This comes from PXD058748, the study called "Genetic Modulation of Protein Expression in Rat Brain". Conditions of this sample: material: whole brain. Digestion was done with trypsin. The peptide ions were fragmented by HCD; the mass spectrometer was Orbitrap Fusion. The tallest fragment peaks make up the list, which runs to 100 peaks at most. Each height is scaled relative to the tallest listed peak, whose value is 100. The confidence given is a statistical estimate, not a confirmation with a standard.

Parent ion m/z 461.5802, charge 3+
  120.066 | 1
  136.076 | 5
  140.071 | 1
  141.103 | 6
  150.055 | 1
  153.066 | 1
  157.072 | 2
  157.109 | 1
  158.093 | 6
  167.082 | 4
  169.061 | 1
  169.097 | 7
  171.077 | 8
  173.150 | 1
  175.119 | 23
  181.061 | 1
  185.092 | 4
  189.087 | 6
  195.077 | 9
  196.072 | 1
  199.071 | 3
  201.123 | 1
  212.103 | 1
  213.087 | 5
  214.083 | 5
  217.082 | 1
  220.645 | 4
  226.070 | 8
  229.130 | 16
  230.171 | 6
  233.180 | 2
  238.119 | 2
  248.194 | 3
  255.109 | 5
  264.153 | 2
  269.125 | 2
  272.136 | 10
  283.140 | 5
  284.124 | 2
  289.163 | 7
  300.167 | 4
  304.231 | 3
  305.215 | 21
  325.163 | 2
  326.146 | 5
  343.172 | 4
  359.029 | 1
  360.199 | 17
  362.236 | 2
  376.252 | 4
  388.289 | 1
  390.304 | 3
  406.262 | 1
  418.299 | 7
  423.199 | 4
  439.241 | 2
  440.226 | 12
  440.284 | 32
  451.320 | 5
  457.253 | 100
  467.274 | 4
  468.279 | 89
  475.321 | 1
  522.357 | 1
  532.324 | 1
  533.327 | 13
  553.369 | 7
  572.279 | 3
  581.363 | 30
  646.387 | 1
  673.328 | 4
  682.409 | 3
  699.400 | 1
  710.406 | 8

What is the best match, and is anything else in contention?
(+304.21)-YIETDPANR, 99%

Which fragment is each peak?
136.076 immonium Y, 141.103 int(PA-CO), 157.109 y_1-H2O, 158.093 y_1-NH3, 169.097 int(PA), 175.119 y_1, 185.092 int(DP-CO), 189.087 int(TD-CO), 199.071 int(TD-H2O), 213.087 int(DP), 217.082 int(TD), 229.130 y_4 2+, 272.136 y_2-NH3, 283.140 int(PAN), 284.124 int(DPA), 289.163 y_2, 305.215 tag ion, 343.172 y_3-NH3, 360.199 y_3, 439.241 y_4-H2O, 440.226 y_4-NH3, 440.284 a_1, 457.253 y_4, 468.279 b_1, 553.369 a_2, 572.279 y_5, 581.363 b_2, 673.328 y_6, 682.409 a_3, 710.406 b_3

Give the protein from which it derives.
Gelsolin (Gsn, Q68FP1), residues 728 to 736 (shared; other genes: 1).